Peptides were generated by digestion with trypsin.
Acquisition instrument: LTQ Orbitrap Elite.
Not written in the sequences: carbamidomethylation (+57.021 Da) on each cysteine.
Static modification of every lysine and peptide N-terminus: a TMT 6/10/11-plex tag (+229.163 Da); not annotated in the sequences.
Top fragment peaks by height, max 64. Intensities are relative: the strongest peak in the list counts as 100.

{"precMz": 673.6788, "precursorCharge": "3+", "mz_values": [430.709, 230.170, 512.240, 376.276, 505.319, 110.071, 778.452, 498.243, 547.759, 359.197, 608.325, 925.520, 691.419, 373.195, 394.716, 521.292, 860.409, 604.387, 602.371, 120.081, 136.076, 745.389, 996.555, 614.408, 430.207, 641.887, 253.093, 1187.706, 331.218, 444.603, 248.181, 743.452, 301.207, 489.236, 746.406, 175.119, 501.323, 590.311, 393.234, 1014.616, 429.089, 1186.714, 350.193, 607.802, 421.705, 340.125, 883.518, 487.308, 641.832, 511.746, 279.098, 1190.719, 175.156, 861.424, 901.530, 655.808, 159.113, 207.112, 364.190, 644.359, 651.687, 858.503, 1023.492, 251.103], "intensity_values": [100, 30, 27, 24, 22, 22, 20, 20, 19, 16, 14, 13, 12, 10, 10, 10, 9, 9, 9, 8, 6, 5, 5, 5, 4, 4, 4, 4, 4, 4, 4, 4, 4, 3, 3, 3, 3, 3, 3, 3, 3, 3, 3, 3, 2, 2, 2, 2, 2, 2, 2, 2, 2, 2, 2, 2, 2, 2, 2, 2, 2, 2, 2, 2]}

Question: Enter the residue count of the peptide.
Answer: Number of residues: 13.

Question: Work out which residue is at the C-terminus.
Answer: The residue is lysine (K).

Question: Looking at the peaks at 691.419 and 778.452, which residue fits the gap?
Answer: That is a gap of 87.033, so it matches serine (S) (residue mass 87.032).

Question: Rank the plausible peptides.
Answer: {"YQSHDYAFSSVEK": "almost certain, 99%"}

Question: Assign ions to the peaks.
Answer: 110.071: imm(H) | 120.081: imm(F) | 136.076: imm(Y) | 230.170: cleaved tag | 251.103: int DY-CO | 253.093: int HD | 279.098: int DY | 340.125: int SHD | 364.190: b4-H2O²⁺ | 373.195: b4²⁺ | 376.276: y1 | 393.234: b1 | 421.705: b5-H2O²⁺ | 430.709: b5²⁺ | 487.308: y2-H2O | 505.319: y2 | 512.240: b6²⁺ | 521.292: b2 | 547.759: b7²⁺ | 590.311: b3-H2O | 604.387: y3 | 608.325: b3 | 655.808: b9-H2O²⁺ | 691.419: y4 | 745.389: b4 | 778.452: y5 | 860.409: b5 | 925.520: y6 | 996.555: y7

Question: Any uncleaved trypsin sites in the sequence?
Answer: The peptide contains none.